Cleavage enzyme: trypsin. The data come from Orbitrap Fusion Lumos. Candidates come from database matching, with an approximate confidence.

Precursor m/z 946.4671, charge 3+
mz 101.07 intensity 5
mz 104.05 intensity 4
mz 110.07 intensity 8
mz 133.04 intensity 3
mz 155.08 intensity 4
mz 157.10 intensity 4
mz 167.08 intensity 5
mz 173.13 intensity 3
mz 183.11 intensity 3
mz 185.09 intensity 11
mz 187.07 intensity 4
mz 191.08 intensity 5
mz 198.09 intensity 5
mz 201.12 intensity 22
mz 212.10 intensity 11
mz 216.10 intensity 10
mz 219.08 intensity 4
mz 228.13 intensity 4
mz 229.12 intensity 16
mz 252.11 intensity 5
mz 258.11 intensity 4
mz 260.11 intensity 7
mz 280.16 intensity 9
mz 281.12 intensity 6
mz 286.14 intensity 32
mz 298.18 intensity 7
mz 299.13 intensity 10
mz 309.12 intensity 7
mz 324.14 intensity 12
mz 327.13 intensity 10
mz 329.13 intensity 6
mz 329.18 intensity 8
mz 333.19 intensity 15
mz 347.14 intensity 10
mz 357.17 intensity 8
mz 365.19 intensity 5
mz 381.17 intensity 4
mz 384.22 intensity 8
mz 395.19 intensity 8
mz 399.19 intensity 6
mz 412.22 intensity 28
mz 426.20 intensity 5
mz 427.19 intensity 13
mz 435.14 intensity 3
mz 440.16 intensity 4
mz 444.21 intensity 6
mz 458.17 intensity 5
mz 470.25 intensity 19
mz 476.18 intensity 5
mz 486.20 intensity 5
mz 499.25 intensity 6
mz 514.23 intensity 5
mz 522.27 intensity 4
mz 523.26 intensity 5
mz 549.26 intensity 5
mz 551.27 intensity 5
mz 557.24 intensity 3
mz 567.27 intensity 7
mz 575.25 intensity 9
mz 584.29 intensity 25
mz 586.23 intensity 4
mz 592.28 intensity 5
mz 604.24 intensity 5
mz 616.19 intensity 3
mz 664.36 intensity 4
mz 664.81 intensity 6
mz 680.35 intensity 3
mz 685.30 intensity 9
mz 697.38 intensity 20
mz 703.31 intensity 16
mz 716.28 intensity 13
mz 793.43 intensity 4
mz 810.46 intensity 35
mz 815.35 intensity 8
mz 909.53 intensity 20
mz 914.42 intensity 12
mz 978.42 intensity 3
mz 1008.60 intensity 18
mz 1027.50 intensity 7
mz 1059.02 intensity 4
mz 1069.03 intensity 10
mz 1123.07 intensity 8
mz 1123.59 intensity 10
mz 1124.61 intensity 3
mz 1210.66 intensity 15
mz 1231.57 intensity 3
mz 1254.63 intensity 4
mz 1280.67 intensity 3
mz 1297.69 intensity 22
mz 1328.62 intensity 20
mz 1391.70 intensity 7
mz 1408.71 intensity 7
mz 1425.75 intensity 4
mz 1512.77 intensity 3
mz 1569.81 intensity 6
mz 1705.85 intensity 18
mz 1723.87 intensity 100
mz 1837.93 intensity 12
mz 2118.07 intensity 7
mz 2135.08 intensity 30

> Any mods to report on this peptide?
No reportable modification.

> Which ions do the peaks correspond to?
mz,ion
101.07,imm. Q
104.05,imm. M
110.07,imm. H
155.08,int PG
157.10,int PS-CO
167.08,int PS-H2O
185.09,int PS
187.07,int EG
191.08,int SM-CO
198.09,int SQ-H2O
201.12,a2+
212.10,int NP
216.10,int SQ
219.08,int SM
228.13,int LN
229.12,b2+
252.11,int NH
258.11,int EGA
260.11,int MQ
280.16,int PSL-H2O
286.14,b3+
298.18,int PSL
299.13,int PGGS
324.14,int HW
329.13,int SMQ-H2O
329.18,a4+
333.19,y2+
347.14,int SMQ
357.17,b4+
365.19,int LNH
412.22,int PSLN
426.20,b5-H2O+
427.19,int PGGSQ
444.21,b5+
470.25,y3+
551.27,int LNHW
557.24,b6-H2O+
567.27,y4-NH3+
575.25,b6+
584.29,y4+
680.35,y5-NH3+
685.30,b7-H2O+
697.38,y5+
703.31,b7+
793.43,y6-NH3+
810.46,y6+
909.53,y7+
1008.60,y8+
1123.07,y21-H2O++
1210.66,y10+
1280.67,y11-NH3+
1297.69,y11+
1408.71,y12-NH3+
1425.75,y12+
1512.77,y13+
1569.81,y14+
1705.85,y16-H2O+
1723.87,y16+
1837.93,y17+
2118.07,y20-NH3+
2135.08,y20+

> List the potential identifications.
VEGASMQPSLNPGGSQSSDVVLLNHWK, 0.99

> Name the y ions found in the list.
y2, y3, y4, y5, y6, y7, y8, y10, y11, y12, y13, y14, y16, y17 and y20.